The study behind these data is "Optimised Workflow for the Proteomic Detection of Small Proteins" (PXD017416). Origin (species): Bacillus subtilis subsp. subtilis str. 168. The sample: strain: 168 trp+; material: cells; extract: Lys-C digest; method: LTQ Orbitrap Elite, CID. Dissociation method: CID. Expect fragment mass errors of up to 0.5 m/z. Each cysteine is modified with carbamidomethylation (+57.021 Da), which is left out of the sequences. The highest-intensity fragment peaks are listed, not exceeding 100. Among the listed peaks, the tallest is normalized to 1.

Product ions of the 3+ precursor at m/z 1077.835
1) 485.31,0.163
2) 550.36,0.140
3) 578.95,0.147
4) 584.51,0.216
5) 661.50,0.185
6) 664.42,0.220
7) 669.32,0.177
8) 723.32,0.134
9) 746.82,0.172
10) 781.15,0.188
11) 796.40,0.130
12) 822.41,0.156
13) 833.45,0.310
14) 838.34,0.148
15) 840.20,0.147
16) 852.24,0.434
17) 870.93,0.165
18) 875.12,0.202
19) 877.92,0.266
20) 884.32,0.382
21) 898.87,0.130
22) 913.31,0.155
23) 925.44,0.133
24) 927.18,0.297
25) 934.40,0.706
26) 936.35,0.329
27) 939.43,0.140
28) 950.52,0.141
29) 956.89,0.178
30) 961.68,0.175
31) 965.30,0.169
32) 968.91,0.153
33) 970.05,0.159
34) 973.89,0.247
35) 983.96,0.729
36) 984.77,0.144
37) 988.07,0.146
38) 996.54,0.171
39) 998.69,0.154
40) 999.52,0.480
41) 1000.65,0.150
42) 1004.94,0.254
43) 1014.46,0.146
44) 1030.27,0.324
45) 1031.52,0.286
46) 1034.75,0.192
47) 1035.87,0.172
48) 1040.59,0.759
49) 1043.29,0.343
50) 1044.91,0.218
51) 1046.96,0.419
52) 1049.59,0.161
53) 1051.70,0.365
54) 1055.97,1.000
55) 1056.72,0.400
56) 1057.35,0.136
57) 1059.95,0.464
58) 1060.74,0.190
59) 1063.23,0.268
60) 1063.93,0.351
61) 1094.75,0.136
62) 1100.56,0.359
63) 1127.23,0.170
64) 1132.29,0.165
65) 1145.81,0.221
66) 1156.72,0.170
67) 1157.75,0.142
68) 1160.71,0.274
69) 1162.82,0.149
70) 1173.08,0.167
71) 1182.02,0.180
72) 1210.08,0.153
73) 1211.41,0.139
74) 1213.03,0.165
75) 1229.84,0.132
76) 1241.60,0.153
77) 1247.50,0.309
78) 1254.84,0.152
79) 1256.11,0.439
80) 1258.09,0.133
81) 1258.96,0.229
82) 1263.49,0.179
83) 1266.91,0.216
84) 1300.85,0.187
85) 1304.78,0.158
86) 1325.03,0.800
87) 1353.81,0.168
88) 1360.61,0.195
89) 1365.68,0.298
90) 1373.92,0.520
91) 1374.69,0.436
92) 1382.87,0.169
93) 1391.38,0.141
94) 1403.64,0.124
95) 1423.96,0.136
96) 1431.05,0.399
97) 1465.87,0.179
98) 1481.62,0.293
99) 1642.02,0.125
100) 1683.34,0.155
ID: (+43.01)-NITIVDDQGNEQLCEVLFTFENEEFGK - 75%
Measured neutral mass: 3230.483 Da
Matched peaks: 1325.03 = y22(2+), 983.96 = b17-H2O(2+), 1373.92 = y23(2+), 999.52 = y8 or b9, 1059.95 = y17(2+), 852.24 = y7, 1431.05 = y24(2+), 1100.56 = y9, 936.35 = b16(2+), 1247.50 = y10, 1145.81 = y19(2+), 875.12 = y14(2+), 1360.61 = y11, 485.31 = b4, 822.41 = b14(2+), 723.32 = y6, 925.44 = b8-NH3, 796.40 = b7-H2O